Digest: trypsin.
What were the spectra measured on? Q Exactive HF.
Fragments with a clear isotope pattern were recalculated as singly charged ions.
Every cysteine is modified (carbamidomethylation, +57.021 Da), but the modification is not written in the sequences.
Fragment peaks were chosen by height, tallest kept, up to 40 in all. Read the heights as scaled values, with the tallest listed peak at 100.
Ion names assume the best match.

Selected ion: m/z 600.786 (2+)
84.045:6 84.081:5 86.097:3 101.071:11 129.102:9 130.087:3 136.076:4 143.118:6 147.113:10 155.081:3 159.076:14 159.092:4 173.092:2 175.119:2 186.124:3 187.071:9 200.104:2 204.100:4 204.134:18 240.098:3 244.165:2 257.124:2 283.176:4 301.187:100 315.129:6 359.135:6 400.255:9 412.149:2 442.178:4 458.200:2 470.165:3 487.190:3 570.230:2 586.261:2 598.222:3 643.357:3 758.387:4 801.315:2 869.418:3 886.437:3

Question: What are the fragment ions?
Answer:
147.11: y1 +K
204.13: y2 +G
301.19: y3 +P
400.26: y4 +V
643.36: y6 +GW
758.39: y7 +D
886.44: y8 +Q
187.07: b2 +DA
315.13: b3 +Q
801.32: b7
129.10: y1-18
130.09: y1-17
186.12: y2-18
283.18: y3-18
869.42: y8-17
159.08: a2
155.08: PG internal
200.10: AQ internal
257.12: QQ internal
359.14: DGW internal
458.20: DGWV internal
487.19: QDGW internal
84.05: immonium Q-17
84.08: immonium K-17
101.07: immonium Q
159.09: immonium W

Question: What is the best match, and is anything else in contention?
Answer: DAQQDGWVPGK (almost certain, 99%)

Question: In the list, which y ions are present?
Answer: y1, y2, y3, y4, y6, y7 and y8.

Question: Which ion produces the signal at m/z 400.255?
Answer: The peak at m/z 400.255 is y4: the last 4 residues (VPGK), charge 1+.

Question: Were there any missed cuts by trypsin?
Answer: The peptide contains none.

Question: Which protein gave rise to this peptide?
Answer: Ketol-acid reductoisomerase, mitochondrial (BJF96_g7234, A0A2J8BXJ1), residues 123 to 133.